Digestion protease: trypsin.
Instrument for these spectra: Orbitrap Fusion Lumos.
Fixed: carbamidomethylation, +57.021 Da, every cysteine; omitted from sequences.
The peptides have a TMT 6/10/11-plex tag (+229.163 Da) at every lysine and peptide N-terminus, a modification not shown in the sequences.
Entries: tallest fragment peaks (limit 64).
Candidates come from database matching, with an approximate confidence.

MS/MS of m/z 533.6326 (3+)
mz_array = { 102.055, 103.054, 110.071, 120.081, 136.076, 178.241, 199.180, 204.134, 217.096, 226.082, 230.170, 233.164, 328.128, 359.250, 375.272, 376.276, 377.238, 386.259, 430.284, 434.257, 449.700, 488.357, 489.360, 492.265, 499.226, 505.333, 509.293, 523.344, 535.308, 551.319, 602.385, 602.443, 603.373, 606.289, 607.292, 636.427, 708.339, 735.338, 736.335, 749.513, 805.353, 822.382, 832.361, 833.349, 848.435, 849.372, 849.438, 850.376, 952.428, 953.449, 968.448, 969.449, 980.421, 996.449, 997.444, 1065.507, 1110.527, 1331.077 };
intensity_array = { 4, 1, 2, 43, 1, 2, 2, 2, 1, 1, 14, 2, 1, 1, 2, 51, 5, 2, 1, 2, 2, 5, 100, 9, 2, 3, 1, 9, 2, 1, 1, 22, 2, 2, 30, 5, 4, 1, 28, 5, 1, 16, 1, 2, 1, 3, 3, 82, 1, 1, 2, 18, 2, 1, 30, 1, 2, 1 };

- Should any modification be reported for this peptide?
  None to report.

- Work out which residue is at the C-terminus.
  Lysine, K.

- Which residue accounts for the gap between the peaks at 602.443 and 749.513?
  The peaks are 147.070 apart, matching phenylalanine (F) with residue mass 147.068.

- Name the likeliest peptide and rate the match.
  * FDDENFILK, probability 99%

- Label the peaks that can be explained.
  489.360 [y2+]; 850.376 [b5+]; 376.276 [y1+]; 120.081 [imm F]; 607.292 [b3+]; 997.444 [b6+]; 736.335 [b4+]; 602.443 [y3+]; 969.449 [a6+]; 822.382 [a5+]; 230.170 [tag ion]; 492.265 [b2+]; 377.238 [b1+]; 749.513 [y4+]; 102.055 [imm E]; 708.339 [a4+]; 1110.527 [b7+]; 980.421 [b6-NH3+]; 833.349 [b5-NH3+]; 359.250 [y1-NH3+]; 832.361 [b5-H2O+]